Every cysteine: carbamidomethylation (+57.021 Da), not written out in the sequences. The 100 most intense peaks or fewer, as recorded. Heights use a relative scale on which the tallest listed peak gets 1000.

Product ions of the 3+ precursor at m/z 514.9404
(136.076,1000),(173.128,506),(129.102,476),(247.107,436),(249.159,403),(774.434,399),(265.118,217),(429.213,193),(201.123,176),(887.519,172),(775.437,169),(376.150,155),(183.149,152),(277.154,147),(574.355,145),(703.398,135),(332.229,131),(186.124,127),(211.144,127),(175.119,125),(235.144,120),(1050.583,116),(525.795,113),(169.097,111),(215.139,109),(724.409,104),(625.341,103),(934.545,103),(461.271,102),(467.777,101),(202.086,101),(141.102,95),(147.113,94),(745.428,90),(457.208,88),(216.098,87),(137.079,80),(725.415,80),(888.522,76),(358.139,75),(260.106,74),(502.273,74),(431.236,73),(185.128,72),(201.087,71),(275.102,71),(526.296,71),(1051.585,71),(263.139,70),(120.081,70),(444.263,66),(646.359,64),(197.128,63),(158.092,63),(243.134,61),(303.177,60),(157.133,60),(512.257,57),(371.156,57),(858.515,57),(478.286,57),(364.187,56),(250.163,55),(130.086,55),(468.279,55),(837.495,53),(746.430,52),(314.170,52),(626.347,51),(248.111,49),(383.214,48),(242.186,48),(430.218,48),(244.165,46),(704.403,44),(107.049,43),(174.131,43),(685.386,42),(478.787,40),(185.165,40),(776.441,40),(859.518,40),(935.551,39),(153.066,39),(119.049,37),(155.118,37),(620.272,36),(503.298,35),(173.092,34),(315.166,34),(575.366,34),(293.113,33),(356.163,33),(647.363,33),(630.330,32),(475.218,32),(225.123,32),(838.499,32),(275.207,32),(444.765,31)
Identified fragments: 147.11: y1; 275.21: y2; 332.23: y3; 461.27: y4; 574.36: y5; 703.40: y6; 774.43: y7; 887.52: y8; 444.26: y8^2; 1050.58: y9; 525.80: y9^2; 293.11: b2; 129.10: y1-H2O; 130.09: y1-NH3; 685.39: y6-H2O; 275.10: b2-H2O; 376.15: b3-H2O; 475.22: b4-H2O; 265.12: a2; 314.17: int. LAE; 315.17: int. EGK; 364.19: int. YTV; 136.08: imm(Y); 137.08: imm(Y)+i; 444.77: y8^2+i; 526.30: y9^2+i; 704.40: y6+i; 775.44: y7+i; 776.44: y7+2i; 888.52: y8+i; 1051.59: y9+i
Peptide: EYTVYLAELEGKK (confidence 0.99)
Modified residues: none
Calculated monoisotopic mass: 1541.7977 Da
Mass error: +1.1 ppm
Explained intensity: 42%
Taxon: Aliivibrio salmonicida
Residues whose order the peaks leave open: E1-Y2, T3-V4
Looks chimeric with: EIMQIALNQAQGAR, charge 3, m/z 514.94; its peaks: 175.12: y1; 243.13: b2; 303.18: y3; 431.24: y4; 502.27: y5; 630.33: y6

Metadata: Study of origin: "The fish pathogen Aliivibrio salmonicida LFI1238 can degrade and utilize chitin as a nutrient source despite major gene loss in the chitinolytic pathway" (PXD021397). Species of origin: Aliivibrio salmonicida LFI1238. Sample conditions: strain: LFI1238; medium: minimal medium with 1% beta-chitin as sole carbon source; time: mid-exponential phase. Digested with trypsin. The measurements used Q Exactive as the mass spectrometer and HCD for fragmentation.